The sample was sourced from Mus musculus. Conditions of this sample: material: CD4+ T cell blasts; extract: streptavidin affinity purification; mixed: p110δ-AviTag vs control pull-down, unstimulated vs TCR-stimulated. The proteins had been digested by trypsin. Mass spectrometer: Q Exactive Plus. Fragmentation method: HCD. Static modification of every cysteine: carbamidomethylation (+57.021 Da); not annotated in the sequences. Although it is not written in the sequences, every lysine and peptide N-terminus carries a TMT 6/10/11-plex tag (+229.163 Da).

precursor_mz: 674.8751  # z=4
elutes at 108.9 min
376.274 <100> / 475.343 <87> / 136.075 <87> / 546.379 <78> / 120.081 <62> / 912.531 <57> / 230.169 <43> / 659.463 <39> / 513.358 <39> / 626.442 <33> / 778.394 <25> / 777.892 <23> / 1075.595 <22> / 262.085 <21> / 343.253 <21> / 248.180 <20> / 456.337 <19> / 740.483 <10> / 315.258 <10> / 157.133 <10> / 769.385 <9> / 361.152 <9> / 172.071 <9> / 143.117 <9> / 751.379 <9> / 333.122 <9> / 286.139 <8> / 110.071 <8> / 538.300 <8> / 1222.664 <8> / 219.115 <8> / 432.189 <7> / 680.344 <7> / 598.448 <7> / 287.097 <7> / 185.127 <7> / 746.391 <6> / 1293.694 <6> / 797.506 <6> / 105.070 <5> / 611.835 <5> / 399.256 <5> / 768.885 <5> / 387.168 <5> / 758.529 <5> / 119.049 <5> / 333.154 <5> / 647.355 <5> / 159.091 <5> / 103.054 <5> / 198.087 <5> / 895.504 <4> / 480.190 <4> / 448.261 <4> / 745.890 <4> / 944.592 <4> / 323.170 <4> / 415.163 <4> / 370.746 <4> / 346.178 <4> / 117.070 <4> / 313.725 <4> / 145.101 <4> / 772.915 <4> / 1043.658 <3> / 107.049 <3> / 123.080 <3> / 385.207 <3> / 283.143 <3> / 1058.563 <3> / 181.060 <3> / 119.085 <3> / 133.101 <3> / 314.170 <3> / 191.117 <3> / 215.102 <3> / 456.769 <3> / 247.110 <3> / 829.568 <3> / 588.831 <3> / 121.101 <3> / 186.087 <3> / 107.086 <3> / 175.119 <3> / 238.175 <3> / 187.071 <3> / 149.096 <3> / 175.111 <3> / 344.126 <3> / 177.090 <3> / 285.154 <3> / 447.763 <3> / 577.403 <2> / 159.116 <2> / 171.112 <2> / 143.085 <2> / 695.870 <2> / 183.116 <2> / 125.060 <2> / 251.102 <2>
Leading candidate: IIGINGDYFANM(+15.99)VVDAVLAVK (probable)
Matched intensity: 77%; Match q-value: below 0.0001; Source protein: T-complex protein 1 subunit alpha (Tcp1, P11983); Position in protein: 160-180; Precursor neutral mass: 2695.471 Da
Assigned peaks: 120.08 (immonium F); 136.08 (immonium Y); 143.12 (int IG-28); 157.13 (int LA-28); 171.11 (int IG); 172.07 (int NG); 185.13 (int LA); 186.09 (int AN); 187.07 (int DA); 215.10 (int VD); 219.12 (int M(+15.99)V-28); 230.17 (whole tag); 238.18 (y2^2); 247.11 (int M(+15.99)V); 262.09 (int NM(+15.99)); 285.15 (int GIN); 286.14 (int VDA); 287.10 (int NGD); 314.17 (int VVD); 315.26 (a1); 333.12 (int ANM(+15.99)); 333.15 (int FAN); 343.25 (b1); 346.18 (int M(+15.99)VV); 361.15 (int NM(+15.99)V); 376.27 (y1); 385.21 (int VVDA); 432.19 (int ANM(+15.99)V); 456.34 (b2); 475.34 (y2); 480.19 (int FANM(+15.99)); 513.36 (b3); 546.38 (y3); 598.45 (a4); 626.44 (b4); 659.46 (y4); 740.48 (b5); 758.53 (y5); 797.51 (b6); 829.57 (y6); 895.50 (b7-17); 912.53 (b7); 944.59 (y7); 1043.66 (y8); 1058.56 (b8-17); 1075.60 (b8); 1222.66 (b9); 1293.69 (b10)